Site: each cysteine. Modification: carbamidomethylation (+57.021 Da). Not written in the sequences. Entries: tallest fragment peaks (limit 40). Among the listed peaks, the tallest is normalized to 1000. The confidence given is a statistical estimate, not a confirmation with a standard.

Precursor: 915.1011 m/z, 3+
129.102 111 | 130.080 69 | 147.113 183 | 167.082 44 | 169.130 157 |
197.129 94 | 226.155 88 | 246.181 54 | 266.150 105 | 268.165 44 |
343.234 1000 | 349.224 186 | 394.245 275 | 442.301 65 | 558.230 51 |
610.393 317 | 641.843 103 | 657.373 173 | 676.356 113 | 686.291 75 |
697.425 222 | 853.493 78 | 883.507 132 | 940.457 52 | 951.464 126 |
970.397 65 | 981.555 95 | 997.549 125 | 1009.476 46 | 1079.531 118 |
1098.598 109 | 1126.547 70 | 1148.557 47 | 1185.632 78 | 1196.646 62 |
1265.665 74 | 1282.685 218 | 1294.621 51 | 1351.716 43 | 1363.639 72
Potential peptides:
1. KPPAPPS[+79.9663]PVQSQS[+79.9663]PSTNWSPAVPVK (confidence 98%)
Formula: C117H185N31O41P2; Calculated mass: 2742.2819 Da; Share of listed intensity explained: 87%; Backbone bonds with an ion: 16 of 24; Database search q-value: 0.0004; Protein match: Serine/arginine repetitive matrix protein 1 (SRRM1, Q8IYB3); Protein positions: 763-787; Precursor neutral mass: 2742.281 Da; Residues whose order the peaks leave open: K1-P2, P3-A4, P5-V9, S11-Q12, P20-A21
Peak annotations:
343.234,y3
610.393,y6
394.245,b4
697.425,y7
1282.685,y12
147.113,y1
657.373,b7-H3PO4
883.507,y8
951.464,b9
997.549,y9
1079.531,b10
676.356,y13-H3PO4++
129.102,y1-H2O
1098.598,y10
266.150,internal-PPA
641.843,y12++
981.555,b10-H3PO4
197.129,internal-PV
226.155,b2
853.493,b9-H3PO4
1185.632,y11
686.291,internal-PPS[+79.9663]PVQ
1265.665,y12-NH3
1363.639,b13-H3PO4
1126.547,y21-H3PO4++
442.301,y4
1196.646,b12-H3PO4
246.181,y2
558.230,internal-PPS[+79.9663]PV
1294.621,b12
1148.557,b11-H2O
268.165,internal-PAV

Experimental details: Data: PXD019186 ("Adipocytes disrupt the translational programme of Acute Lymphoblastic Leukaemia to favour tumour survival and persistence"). Sample origin: Homo sapiens. Sample conditions: strain: Nalm-6; material: leukaemia cells isolated from co-culture; health: acute lymphoblastic leukaemia; medium: RPMI 1640 with 10% FBS; extract: phosphopeptides (TiO2 enrichment). Peptides were generated by digestion with trypsin. The data come from Q Exactive.